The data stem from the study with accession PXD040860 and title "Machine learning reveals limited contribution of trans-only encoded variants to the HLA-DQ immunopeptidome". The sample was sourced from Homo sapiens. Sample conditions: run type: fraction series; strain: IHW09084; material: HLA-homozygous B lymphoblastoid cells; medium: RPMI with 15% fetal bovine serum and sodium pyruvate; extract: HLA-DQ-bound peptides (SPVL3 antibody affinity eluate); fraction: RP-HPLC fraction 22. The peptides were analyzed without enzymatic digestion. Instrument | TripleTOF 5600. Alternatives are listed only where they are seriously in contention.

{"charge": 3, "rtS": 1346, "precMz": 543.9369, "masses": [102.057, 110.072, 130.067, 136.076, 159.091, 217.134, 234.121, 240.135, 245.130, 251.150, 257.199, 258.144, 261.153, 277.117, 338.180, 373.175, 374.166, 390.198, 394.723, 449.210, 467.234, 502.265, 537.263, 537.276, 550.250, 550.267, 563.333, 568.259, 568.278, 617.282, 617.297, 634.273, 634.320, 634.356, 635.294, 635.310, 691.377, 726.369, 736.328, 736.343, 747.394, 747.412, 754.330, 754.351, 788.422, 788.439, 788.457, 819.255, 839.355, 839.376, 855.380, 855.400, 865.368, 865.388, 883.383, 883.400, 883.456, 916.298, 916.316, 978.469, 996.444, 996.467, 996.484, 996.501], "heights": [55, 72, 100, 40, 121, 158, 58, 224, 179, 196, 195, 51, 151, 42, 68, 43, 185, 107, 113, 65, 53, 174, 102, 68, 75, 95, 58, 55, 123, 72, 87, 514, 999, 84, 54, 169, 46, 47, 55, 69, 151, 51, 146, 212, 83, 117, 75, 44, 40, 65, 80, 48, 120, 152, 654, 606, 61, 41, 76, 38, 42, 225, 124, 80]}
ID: LHSETWEIPFEKN
Certainty: near certain, 99%
Also possible: none
Elemental formula: C75H108N18O23; Explained intensity: 52%; Bond coverage: 10 of 12; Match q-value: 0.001; From protein: Integrin alpha-L (ITGAL, P20701); Location: 758-770; Taxon: Homo sapiens; Observed mass: 1628.789 Da
Ion assignments: 110.072 [immonium H], 159.091 [immonium W], 217.134 [internal-PF-28], 240.135 [internal-EK-18], 245.130 [internal-PF], 251.150 [b2], 258.144 [internal-EK], 261.153 [y2], 277.117 [internal-FE], 338.180 [b3], 373.175 [y3-17], 390.198 [y3], 449.210 [b4-18], 467.234 [b4], 502.265 [internal-PFEK], 537.263 [y4], 550.267 [b5-18], 568.278 [b5], 617.297 [y5-17], 634.320 [y5], 736.343 [b6-18], 747.412 [y6], 754.351 [b6], 855.400 [a7], 865.388 [b7-18], 883.400 [b7], 978.469 [b8-18], 996.484 [b8]